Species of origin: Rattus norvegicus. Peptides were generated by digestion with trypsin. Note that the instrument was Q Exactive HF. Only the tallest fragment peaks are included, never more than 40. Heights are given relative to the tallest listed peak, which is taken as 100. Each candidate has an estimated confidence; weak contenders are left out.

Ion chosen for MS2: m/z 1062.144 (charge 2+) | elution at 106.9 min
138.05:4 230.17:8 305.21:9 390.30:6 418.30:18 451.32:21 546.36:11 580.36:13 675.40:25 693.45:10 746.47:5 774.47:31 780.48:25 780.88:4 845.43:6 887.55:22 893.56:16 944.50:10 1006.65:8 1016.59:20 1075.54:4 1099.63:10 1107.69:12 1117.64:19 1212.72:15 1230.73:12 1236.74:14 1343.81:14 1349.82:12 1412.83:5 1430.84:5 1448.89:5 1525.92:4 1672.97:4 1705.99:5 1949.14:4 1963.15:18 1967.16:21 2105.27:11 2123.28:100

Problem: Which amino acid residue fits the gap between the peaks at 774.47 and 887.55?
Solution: The two peaks differ by 113.08; this matches leucine or isoleucine (L/I), residue mass 113.08.

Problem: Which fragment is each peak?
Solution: y1 +K[TMTpro] at 451.32, y2 +E at 580.36, y3 +L at 693.45, y4 +S at 780.48, y5 +L at 893.56, y6 +L at 1006.65, y7 +T at 1107.69, y8 +E at 1236.74, y9 +I at 1349.82, y10 +V at 1448.89, y12 +QE at 1705.99, b1 +[TMTpro]-L at 418.30, b2 +Q at 546.36, b3 +E at 675.40, b4 +V at 774.47, b5 +I at 887.55, b6 +E at 1016.59, b7 +T at 1117.64, b8 +L at 1230.73, b9 +L at 1343.81, b10 +S at 1430.84, b12 +LE at 1672.97, b7-H2O at 1099.63, b8-H2O at 1212.72, b10-H2O at 1412.83, b11-H2O at 1525.92, a1 at 390.30, a4 at 746.47, parent at 2123.28, cleaved tag at 305.21

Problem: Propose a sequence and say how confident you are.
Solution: [TMTpro]-LQEVIETLLSLEK[TMTpro] (high, 99%)

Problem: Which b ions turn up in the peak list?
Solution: b1, b2, b3, b4, b5, b6, b7, b8, b9, b10 and b12.